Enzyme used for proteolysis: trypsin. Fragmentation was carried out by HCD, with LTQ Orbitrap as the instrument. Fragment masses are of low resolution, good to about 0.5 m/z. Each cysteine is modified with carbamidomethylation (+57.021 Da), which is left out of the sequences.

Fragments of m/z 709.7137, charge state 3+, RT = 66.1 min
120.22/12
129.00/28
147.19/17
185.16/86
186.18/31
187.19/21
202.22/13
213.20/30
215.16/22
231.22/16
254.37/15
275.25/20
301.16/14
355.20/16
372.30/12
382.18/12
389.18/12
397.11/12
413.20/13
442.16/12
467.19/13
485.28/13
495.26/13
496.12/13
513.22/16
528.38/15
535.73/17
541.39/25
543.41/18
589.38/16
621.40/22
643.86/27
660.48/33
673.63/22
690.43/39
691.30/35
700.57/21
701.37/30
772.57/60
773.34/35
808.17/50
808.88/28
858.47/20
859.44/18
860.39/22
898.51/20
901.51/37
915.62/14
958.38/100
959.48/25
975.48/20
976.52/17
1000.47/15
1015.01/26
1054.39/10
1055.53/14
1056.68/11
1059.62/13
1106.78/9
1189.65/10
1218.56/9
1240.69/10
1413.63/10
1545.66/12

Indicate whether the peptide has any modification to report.
No, there is none to report.

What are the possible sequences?
VINSVAPEKDVDGLTSINAGK, probability 0.99

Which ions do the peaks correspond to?
ion	m/z
y19^2	958.38
a2	185.16
y15^2	772.57
y16^2	808.17
y7	690.43
b2	213.20
y20^2	1015.01
y9	860.39
y10	975.48
y3	275.25
y1	147.19
b5	513.22
y6	589.38
y5-NH3 or a5	485.28
b5-H2O	495.26
y4	389.18
b4-NH3	397.11
y12	1189.65

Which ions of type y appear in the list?
y1, y3, y4, y6, y7, y9, y10, y12, y15, y16, y19 and y20.

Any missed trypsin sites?
Count: 1. Location: after K9.

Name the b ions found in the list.
b2 and b5.